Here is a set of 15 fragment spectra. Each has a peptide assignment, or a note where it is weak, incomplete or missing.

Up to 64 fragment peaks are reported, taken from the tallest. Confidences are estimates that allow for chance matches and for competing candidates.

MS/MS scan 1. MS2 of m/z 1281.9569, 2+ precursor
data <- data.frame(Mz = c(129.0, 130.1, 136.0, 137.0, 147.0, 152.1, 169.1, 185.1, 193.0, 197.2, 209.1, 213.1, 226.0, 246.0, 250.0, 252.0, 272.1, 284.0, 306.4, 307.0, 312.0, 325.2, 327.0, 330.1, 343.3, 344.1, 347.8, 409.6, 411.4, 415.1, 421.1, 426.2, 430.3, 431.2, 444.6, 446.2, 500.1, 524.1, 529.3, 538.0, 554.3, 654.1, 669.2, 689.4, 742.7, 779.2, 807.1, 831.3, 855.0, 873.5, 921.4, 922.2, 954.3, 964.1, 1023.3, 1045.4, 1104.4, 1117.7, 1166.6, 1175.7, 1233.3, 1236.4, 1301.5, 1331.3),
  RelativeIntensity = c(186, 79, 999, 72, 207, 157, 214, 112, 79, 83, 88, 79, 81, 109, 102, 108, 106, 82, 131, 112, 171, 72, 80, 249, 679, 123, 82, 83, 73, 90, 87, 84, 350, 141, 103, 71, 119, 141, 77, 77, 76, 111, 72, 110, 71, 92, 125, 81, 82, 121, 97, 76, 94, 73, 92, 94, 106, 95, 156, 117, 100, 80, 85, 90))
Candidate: EES(+79.97)EDDQNHS(+79.97)DEDNTEVSPVK
Confidence in the match: 98%
Precursor mass error: +1.4 ppm
Backbone bonds with an ion: 8 of 20
Interpreted peaks:
| m/z | ion |
|---|---|
| 129.0 | y1-H2O |
| 147.0 | y1 |
| 325.2 | y3-H2O |
| 343.3 | y3 |
| 426.2 | b3 |
| 430.3 | y4 |
| 431.2 | y4 isotope |
| 529.3 | y5 |
| 873.5 | y8 |
| 1117.7 | y10 |
| 1331.3 | b10 |

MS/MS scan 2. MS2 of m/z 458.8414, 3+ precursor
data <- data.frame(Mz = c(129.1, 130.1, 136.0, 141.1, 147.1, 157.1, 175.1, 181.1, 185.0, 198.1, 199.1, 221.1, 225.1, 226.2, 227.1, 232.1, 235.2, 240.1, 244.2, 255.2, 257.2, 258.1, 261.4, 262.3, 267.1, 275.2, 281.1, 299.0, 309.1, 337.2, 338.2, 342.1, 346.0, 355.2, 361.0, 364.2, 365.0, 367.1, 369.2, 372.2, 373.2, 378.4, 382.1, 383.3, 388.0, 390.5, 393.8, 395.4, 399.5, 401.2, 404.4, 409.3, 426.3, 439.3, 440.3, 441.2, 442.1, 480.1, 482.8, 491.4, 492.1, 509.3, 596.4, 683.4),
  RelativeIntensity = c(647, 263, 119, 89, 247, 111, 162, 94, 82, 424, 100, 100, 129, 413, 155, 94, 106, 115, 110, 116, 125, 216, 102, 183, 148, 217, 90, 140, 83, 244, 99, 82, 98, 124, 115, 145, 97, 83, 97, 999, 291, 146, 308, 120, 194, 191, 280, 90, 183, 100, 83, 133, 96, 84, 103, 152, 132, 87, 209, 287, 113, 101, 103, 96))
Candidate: S(+79.97)KS(+79.97)DNSSHPQK
Confidence in the match: 95%
Precursor mass error: +0.7 ppm
Backbone bonds with an ion: 6 of 10
Interpreted peaks:
| m/z | ion |
|---|---|
| 129.1 | y1-H2O |
| 147.1 | y1 |
| 198.1 | b2-H3PO4 |
| 275.2 | y2 |
| 372.2 | y3 |
| 373.2 | y3 isotope |
| 426.3 | parent-H3PO4+++ |
| 480.1 | b4-H3PO4 |
| 509.3 | y4 |
| 596.4 | y5 |
| 683.4 | y6 |

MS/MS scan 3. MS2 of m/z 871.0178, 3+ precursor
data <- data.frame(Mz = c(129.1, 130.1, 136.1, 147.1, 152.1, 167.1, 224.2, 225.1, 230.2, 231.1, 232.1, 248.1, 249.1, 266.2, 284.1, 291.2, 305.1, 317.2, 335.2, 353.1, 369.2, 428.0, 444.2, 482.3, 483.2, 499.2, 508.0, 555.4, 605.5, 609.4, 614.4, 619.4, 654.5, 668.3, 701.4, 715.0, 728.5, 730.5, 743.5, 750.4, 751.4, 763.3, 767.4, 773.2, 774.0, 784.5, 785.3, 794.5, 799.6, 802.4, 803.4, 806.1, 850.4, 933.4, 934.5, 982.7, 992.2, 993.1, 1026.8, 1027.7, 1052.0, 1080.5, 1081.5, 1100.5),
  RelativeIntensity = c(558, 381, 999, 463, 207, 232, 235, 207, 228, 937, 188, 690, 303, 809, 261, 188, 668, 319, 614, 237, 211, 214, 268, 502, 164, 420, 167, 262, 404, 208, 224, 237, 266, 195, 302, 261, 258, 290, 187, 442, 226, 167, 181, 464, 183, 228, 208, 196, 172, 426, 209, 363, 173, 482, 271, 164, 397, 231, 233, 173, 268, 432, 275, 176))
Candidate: KHSPGEITGPGGHFMT(+79.97)S(+79.97)DS(+79.97)SLTK
Confidence in the match: 20%
Alternatives: KHSPGEITGPGGHFMT(+79.97)SDS(+79.97)S(+79.97)LTK (confidence 15%); KHSPGEITGPGGHFMT(+79.97)S(+79.97)DSS(+79.97)LTK (confidence 15%); KHSPGEITGPGGHFMTS(+79.97)DS(+79.97)S(+79.97)LTK (confidence 10%); other (confidence 40%)
The peaks do not settle the modification site.
Interpreted peaks under the best match:
| m/z | ion |
|---|---|
| 129.1 | y1-H2O |
| 147.1 | y1 |
| 230.2 | y2-H2O |
| 248.1 | y2 |
| 266.2 | b2 |
| 335.2 | b3-H2O |
| 353.1 | b3 |
| 605.5 | y9++ |
| 619.4 | b13-H2O++ or b6-NH3 |
| 730.5 | y6 |
| 850.4 | b8 |
| 1100.5 | b12-H2O |

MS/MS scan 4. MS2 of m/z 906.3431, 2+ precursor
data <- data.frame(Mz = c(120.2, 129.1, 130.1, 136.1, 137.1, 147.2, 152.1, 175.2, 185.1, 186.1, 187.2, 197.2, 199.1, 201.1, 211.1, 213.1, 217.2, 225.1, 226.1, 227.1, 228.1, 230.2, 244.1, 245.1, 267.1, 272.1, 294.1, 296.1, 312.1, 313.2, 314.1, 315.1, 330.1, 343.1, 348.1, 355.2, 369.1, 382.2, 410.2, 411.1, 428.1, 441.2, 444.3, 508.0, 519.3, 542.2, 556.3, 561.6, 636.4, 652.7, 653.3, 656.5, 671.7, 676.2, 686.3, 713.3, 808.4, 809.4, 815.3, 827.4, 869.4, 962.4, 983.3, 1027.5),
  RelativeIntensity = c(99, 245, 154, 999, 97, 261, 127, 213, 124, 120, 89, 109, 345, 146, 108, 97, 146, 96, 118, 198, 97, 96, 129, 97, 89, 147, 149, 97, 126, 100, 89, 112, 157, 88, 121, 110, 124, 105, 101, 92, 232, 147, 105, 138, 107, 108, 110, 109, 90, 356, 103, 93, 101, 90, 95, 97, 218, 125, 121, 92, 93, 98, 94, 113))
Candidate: ESDPFHSSS(+79.97)SDDFFK
Confidence in the match: 35%
Alternatives: ESDPFHSSSS(+79.97)DDFFK (confidence 35%); ESDPFHS(+79.97)SSSDDFFK (confidence 15%); ESDPFHSS(+79.97)SSDDFFK (confidence 10%)
The peaks do not settle the modification site.
Interpreted peaks under the best match:
| m/z | ion |
|---|---|
| 120.2 | imm F |
| 129.1 | y1-H2O |
| 147.2 | y1 |
| 199.1 | b2-H2O |
| 217.2 | b2 |
| 294.1 | y2 |
| 441.2 | y3 |
| 556.3 | y4 |
| 653.3 | y5-H2O |
| 713.3 | b6 |
| 827.4 | y7-H3PO4 |
| 869.4 | b8-H2O |

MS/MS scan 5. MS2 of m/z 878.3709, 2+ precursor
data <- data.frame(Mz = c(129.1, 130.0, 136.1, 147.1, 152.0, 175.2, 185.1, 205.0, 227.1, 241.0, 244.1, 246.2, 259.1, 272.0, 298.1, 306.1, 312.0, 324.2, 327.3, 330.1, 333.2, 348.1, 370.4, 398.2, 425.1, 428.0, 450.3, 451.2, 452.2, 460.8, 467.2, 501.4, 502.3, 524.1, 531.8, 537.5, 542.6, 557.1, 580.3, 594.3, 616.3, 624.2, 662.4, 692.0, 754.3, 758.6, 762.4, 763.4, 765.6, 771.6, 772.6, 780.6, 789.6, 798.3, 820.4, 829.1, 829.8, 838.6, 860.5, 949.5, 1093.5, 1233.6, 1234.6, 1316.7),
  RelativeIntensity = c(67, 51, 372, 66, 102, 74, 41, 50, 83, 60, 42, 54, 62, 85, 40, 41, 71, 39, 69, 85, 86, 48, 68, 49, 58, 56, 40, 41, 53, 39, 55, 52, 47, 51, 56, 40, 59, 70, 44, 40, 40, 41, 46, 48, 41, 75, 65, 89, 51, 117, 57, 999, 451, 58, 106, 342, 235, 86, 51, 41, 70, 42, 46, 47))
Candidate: SRT(+79.97)AS(+79.97)GSSVTSLEGTR
Confidence in the match: 40%
Alternatives: S(+79.97)RTAS(+79.97)GSSVTSLEGTR (confidence 25%); SRT(+79.97)ASGS(+79.97)SVTSLEGTR (confidence 15%); S(+79.97)RTASGS(+79.97)SVTSLEGTR (confidence 5%)
The peaks do not settle the modification site.
Interpreted peaks under the best match:
| m/z | ion |
|---|---|
| 175.2 | y1 |
| 227.1 | b2-NH3 |
| 244.1 | b2 |
| 259.1 | y2-NH3 |
| 327.3 | b3-H3PO4 |
| 333.2 | y3 |
| 398.2 | b4-H3PO4 |
| 425.1 | b3 |
| 662.4 | y6 |
| 763.4 | y7 |
| 829.1 | parent-H3PO4++ |
| 949.5 | y9 |
| 1093.5 | y11 |
| 1233.6 | y13-H3PO4 |

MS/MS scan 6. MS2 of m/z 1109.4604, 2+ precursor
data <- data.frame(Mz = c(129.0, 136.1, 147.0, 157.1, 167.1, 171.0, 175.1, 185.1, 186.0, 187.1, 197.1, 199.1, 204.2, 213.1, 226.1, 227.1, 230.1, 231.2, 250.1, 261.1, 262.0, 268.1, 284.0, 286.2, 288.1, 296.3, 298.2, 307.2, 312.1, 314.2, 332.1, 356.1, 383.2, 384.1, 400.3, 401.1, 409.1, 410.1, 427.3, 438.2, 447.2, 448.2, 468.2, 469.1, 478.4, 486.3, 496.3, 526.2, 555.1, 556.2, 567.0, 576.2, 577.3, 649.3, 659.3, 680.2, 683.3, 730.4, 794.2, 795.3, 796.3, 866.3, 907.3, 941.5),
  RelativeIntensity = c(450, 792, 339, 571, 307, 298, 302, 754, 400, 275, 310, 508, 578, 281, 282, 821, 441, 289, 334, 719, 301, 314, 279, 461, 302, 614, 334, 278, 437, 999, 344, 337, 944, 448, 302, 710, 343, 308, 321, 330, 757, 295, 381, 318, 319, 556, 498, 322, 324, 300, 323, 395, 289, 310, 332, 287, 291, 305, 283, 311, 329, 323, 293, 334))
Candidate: SPESLSS(+79.97)PAMEDLAM(+15.99)EWGGK
Confidence in the match: 65%
Alternatives: SPESLS(+79.97)SPAMEDLAM(+15.99)EWGGK (confidence 25%); SPES(+79.97)LSSPAMEDLAM(+15.99)EWGGK (confidence 5%)
The peaks do not settle the modification site.
Interpreted peaks under the best match:
| m/z | ion |
|---|---|
| 129.0 | y1-H2O |
| 147.0 | y1 |
| 157.1 | a2 |
| 167.1 | b2-H2O |
| 185.1 | b2 |
| 204.2 | y2 |
| 261.1 | y3 |
| 314.2 | b3 |
| 383.2 | b4-H2O |
| 401.1 | b4 |
| 447.2 | y4 |
| 448.2 | y4 isotope |
| 576.2 | y5 |
| 794.2 | y7 |
| 907.3 | y8 |

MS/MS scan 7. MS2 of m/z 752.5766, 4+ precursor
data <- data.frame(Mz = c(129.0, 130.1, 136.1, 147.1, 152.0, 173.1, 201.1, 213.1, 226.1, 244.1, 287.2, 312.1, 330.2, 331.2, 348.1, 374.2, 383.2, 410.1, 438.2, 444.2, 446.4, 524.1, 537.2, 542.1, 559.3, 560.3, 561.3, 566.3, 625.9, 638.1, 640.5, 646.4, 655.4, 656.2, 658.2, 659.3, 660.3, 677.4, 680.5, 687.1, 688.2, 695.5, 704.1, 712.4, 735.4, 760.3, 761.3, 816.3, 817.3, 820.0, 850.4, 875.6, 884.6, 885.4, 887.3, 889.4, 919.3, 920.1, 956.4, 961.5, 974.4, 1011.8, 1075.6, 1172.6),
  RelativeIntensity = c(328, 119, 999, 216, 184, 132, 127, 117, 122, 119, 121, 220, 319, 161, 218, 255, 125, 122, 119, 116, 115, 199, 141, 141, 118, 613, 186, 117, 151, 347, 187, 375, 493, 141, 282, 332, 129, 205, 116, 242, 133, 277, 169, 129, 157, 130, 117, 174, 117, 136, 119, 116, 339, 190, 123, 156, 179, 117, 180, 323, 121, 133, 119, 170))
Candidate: KDEGEGAEASVGAGDHQEPGVETVGESAS(+79.97)K
Confidence in the match: 60%
Alternatives: KDEGEGAEASVGAGDHQEPGVETVGES(+79.97)ASK (confidence 35%)
The peaks do not settle the modification site.
Interpreted peaks under the best match:
| m/z | ion |
|---|---|
| 129.0 | y1-H2O |
| 147.1 | y1 |
| 226.1 | b2-H2O |
| 244.1 | b2 |
| 287.2 | y3-H3PO4 |
| 374.2 | y4-H3PO4 |
| 444.2 | b9++ |
| 537.2 | b11++ |
| 542.1 | b5-NH3 |
| 559.3 | b5 |
| 560.3 | y6-H3PO4 |
| 561.3 | y6-H3PO4 isotope |
| 658.2 | y6 |
| 659.3 | y7-H3PO4 |
| 660.3 | y7-H3PO4 isotope |
| 687.1 | b7 or b15++ |
| 760.3 | y8-H3PO4 |
| 816.3 | b8 |
| 817.3 | b8 isotope |
| 820.0 | b17++ |
| 875.6 | y16++ or b18-H2O++ |
| 884.6 | b18++ |
| 887.3 | b9 |
| 889.4 | y9-H3PO4 |
| 956.4 | b10-H2O |
| 961.5 | b20++ |
| 974.4 | b10 |
| 1075.6 | b22++ |

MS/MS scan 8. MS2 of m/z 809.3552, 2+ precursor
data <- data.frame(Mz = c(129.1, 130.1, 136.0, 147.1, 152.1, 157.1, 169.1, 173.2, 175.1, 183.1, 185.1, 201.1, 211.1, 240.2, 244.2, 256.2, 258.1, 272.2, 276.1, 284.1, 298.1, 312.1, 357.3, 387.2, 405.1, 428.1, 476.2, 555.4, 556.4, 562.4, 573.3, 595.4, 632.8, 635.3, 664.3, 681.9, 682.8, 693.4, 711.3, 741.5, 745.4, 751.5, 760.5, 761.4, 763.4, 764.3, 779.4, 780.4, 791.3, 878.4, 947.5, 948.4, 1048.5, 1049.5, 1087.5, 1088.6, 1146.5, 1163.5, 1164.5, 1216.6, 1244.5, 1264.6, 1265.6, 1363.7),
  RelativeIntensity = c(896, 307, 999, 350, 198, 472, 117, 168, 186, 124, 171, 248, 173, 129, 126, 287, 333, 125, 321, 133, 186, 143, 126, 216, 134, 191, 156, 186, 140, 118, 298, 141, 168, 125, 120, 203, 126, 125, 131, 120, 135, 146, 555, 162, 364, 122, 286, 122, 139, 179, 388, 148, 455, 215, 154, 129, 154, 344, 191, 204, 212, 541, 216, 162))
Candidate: READTRSS(+79.97)PFDTR
Confidence in the match: 65%
Alternatives: READTRS(+79.97)SPFDTR (confidence 25%); READT(+79.97)RSSPFDTR (confidence 5%)
The peaks do not settle the modification site.
Interpreted peaks under the best match:
| m/z | ion |
|---|---|
| 129.1 | a1 |
| 157.1 | y1-H2O |
| 175.1 | y1 |
| 258.1 | a2 |
| 276.1 | y2 |
| 357.3 | b3 |
| 555.4 | b5-H2O |
| 573.3 | b5 |
| 635.3 | y5 |
| 711.3 | b6-H2O |
| 760.5 | parent-H3PO4++ |
| 791.3 | y7-H3PO4 |
| 947.5 | y8-H3PO4 |
| 948.4 | y8-H3PO4 isotope |
| 1048.5 | y9-H3PO4 |
| 1049.5 | y9-H3PO4 isotope |
| 1146.5 | y9 |
| 1163.5 | y10-H3PO4 |
| 1164.5 | y10-H3PO4 isotope |
| 1244.5 | b11-H3PO4 or y10-NH3 |
| 1363.7 | y12-H3PO4 |

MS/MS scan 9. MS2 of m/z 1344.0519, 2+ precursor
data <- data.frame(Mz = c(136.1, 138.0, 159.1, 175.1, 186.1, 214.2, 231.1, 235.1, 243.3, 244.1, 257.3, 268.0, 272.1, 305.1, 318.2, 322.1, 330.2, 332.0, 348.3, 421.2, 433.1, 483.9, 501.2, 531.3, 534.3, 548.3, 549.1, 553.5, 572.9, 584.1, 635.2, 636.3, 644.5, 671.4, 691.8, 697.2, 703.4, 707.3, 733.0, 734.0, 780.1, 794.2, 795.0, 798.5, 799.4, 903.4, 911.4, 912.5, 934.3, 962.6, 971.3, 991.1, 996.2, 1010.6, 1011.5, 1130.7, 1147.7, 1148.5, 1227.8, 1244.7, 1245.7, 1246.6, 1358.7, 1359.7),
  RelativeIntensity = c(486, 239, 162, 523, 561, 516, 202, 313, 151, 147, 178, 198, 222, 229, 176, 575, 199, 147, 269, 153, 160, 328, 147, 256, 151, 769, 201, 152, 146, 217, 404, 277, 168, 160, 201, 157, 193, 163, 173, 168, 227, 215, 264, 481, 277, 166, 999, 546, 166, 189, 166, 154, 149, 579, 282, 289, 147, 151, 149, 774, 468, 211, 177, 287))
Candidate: not identified

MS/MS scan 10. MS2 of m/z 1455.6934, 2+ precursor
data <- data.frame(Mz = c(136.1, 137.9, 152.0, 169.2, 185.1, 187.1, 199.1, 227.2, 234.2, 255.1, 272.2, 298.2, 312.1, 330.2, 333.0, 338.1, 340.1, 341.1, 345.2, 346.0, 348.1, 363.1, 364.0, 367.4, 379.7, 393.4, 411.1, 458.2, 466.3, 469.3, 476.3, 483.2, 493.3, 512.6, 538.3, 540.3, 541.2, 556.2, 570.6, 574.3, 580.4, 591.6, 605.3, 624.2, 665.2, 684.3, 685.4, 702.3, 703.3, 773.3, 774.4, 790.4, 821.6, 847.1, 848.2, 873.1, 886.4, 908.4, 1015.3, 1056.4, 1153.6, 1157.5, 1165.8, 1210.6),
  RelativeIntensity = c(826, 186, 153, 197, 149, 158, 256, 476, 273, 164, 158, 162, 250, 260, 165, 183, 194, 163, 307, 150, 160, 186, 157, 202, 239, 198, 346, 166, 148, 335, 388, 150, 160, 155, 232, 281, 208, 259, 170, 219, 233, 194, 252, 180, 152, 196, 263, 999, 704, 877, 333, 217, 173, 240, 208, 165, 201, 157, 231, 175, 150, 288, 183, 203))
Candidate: no confident match

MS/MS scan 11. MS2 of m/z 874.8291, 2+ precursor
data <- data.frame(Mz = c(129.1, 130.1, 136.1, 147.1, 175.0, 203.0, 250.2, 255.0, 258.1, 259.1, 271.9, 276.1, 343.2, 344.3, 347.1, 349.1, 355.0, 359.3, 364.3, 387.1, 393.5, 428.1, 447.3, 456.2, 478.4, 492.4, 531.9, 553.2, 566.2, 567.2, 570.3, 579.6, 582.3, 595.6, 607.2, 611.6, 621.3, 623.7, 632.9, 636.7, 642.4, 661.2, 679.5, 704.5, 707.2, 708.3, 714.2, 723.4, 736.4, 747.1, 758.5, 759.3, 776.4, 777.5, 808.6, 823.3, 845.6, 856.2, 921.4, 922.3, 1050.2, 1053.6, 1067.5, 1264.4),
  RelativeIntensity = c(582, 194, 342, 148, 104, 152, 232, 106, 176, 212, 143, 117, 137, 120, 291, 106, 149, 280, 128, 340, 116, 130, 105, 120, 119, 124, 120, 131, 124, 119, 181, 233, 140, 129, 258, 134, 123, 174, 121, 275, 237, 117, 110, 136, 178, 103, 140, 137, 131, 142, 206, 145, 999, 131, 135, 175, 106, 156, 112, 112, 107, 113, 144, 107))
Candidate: SGKNS(+79.97)QEDSEDSEEK
Confidence in the match: 85%
Alternatives: S(+79.97)GKNSQEDSEDSEEK (confidence 10%)
The peaks do not settle the modification site.
Precursor mass error: +0.8 ppm
Backbone bonds with an ion: 5 of 14
Interpreted peaks under the best match:
| m/z | ion |
|---|---|
| 129.1 | y1-H2O |
| 147.1 | y1 |
| 255.0 | b3-H2O |
| 258.1 | y2-H2O |
| 259.1 | y2-NH3 |
| 276.1 | y2 |
| 387.1 | b4 |
| 456.2 | b5-H3PO4 |
| 607.2 | y5 |
| 623.7 | b12-H3PO4++ |
| 632.9 | y11-H3PO4++ |
| 823.3 | y7 |
| 1264.4 | y11-H3PO4 |

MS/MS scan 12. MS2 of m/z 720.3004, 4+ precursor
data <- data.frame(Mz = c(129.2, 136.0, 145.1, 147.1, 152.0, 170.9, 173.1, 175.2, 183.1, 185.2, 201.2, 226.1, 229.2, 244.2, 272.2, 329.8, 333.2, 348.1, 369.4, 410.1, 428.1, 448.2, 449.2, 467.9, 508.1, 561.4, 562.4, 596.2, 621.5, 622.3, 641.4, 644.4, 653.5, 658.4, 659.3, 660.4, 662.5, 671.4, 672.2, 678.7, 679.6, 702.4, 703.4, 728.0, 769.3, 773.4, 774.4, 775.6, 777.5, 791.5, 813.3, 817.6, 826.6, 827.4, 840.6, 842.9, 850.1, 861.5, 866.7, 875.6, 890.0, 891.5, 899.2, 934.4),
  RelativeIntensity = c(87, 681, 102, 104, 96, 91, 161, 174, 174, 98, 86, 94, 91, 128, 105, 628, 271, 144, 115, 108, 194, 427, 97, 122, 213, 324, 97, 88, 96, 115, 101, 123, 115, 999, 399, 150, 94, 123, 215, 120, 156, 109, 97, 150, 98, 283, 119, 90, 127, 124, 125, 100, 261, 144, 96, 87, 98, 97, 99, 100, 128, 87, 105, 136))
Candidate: TAAPS(+79.97)PDRRDS(+79.97)AS(+79.97)PGAASGLDPLDSAR
Confidence in the match: 90%
Alternatives: TAAPS(+79.97)PDRRDSAS(+79.97)PGAAS(+79.97)GLDPLDSAR (confidence 5%)
The peaks do not settle the modification site.
Precursor mass error: -0.3 ppm
Backbone bonds with an ion: 8 of 26
Interpreted peaks under the best match:
| m/z | ion |
|---|---|
| 145.1 | a2 |
| 173.1 | b2 |
| 175.2 | y1 |
| 226.1 | b3-H2O |
| 229.2 | y2-NH3 |
| 244.2 | b3 |
| 329.8 | y6++ |
| 333.2 | y3 |
| 448.2 | y4 |
| 449.2 | y4 isotope |
| 467.9 | b9-H3PO4++ |
| 561.4 | y5 |
| 562.4 | y5 isotope |
| 622.3 | b7-H3PO4 |
| 641.4 | y6-NH3 |
| 644.4 | b12-H3PO4++ |
| 658.4 | y6 |
| 659.3 | y6 isotope |
| 728.0 | b13-H3PO4++ |
| 773.4 | y7 |
| 774.4 | y7 isotope |
| 840.6 | b16-H3PO4++ |
| 934.4 | b9-H3PO4 |

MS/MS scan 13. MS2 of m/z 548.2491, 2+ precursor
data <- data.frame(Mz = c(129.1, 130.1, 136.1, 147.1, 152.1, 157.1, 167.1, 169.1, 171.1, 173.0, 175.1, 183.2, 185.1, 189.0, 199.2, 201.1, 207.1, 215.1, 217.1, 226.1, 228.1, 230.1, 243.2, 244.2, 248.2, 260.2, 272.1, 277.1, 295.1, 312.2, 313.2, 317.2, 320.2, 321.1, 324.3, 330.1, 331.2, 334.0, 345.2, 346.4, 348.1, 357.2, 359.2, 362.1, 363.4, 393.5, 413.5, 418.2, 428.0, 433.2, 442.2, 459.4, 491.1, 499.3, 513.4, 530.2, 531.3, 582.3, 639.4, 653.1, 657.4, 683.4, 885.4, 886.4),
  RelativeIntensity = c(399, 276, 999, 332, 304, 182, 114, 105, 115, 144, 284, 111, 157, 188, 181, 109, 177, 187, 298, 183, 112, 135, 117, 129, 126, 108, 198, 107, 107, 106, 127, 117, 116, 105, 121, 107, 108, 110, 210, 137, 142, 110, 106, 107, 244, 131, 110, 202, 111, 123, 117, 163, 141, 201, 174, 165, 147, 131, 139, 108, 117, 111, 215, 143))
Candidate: no peptide assigned

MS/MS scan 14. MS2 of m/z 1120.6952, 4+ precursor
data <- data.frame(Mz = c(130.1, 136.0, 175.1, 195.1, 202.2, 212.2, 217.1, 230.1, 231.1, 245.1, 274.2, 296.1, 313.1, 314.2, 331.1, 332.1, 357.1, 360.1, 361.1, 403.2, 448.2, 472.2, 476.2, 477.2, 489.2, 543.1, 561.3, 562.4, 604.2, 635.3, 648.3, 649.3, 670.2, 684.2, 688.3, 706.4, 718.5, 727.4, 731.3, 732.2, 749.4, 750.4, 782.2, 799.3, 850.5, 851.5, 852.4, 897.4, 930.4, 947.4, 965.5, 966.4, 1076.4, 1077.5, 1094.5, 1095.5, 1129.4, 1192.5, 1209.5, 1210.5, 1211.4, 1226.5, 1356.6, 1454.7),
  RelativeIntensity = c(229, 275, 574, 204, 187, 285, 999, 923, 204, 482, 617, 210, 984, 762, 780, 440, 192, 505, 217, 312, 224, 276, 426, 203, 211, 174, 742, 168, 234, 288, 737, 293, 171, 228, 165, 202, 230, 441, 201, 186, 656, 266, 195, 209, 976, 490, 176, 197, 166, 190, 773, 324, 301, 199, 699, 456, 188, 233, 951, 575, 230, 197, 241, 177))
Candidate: none found

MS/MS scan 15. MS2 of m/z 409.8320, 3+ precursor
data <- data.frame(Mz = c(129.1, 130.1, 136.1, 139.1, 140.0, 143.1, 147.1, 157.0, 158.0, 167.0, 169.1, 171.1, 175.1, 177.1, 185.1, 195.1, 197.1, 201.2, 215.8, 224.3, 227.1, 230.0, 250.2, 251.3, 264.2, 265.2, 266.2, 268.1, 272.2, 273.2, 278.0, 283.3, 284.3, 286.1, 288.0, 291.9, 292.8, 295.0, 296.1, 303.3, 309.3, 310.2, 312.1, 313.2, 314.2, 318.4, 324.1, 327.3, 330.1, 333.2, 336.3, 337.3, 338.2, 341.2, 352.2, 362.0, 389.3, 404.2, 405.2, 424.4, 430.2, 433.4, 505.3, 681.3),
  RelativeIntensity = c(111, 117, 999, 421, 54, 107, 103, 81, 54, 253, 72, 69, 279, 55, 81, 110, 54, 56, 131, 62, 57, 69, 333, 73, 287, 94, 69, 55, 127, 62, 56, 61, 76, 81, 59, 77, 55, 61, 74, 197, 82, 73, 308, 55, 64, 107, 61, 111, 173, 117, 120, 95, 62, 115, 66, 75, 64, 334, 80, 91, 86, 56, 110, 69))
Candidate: S(+79.97)PPPS(+79.97)PTTQR
Confidence in the match: 95%
Precursor mass error: +0.6 ppm
Backbone bonds with an ion: 4 of 9
Interpreted peaks:
| m/z | ion |
|---|---|
| 167.0 | b2-H3PO4 |
| 175.1 | y1 |
| 264.2 | b3-H3PO4 |
| 286.1 | y2-NH3 |
| 303.3 | y2 |
| 336.3 | y6-H3PO4++ |
| 404.2 | y3 |
| 405.2 | y3 isotope |
| 433.4 | y8-H3PO4++ |
| 505.3 | y4 |

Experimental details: Sample species: Mus musculus. Data acquired on Orbitrap Fusion Lumos. Fragment m/z values are accurate only to about 0.5.